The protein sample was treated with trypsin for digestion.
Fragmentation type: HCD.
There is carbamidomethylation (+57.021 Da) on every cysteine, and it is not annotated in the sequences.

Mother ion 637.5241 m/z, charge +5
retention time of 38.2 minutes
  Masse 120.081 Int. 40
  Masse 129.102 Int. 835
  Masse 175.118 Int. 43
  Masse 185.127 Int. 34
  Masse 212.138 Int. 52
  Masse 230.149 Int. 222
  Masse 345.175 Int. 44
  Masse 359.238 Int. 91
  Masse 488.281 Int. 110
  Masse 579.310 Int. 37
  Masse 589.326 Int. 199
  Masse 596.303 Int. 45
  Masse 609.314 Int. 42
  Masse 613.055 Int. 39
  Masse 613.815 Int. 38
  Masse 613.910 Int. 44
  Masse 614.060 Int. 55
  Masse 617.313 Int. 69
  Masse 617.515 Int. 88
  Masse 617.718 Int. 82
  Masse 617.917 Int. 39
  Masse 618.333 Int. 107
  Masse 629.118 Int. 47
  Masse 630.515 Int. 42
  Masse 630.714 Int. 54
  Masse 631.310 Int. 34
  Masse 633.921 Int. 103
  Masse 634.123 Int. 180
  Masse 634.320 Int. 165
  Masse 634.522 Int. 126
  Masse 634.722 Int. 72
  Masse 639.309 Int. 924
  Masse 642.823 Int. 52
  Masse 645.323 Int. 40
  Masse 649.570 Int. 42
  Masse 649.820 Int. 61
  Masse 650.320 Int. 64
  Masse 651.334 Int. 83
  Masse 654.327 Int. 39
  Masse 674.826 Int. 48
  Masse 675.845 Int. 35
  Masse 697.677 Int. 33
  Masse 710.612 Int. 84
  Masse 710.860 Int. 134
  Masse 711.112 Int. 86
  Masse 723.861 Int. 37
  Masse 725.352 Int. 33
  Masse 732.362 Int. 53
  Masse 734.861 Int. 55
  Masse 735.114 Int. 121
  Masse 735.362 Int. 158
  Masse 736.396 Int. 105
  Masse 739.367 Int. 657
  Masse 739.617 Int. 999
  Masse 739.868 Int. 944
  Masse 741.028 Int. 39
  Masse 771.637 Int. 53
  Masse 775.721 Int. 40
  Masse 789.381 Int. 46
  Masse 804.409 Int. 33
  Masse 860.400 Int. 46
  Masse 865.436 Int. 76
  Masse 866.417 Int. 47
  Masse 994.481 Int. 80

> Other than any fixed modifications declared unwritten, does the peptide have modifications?
Yes, it is modified: deamidation on N3.

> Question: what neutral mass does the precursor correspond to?
3182.584 Da = 5 × (m/z − 1.00728).

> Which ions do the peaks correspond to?
120.081 is Imm-F, 175.118 is y1+, 212.138 is b2-H2O+, 230.149 is b2+, 345.175 is b3+, 359.238 is y3+, 488.281 is y4+, 579.310 is y14+++, 589.326 is y5+, 617.313 is y26^5, 617.515 is y26^5 isotope, 617.718 is y26^5 2nd isotope, 617.917 is y26^5 3rd isotope, 618.333 is y10++, 633.921 is precursor-H2O^5, 634.123 is precursor-NH3^5, 634.320 is precursor-NH3^5 isotope, 634.522 is precursor-NH3^5 2nd isotope, 634.722 is precursor-NH3^5 3rd isotope, 650.320 is b17+++, 651.334 is y16+++, 675.845 is y11++, 736.396 is y6+, 804.409 is y13++, 865.436 is y7+, 994.481 is y8+

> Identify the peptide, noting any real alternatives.
TKN(deam)GSKDKEKDSEKEKDLKEEFTEALR (almost certain, 99%)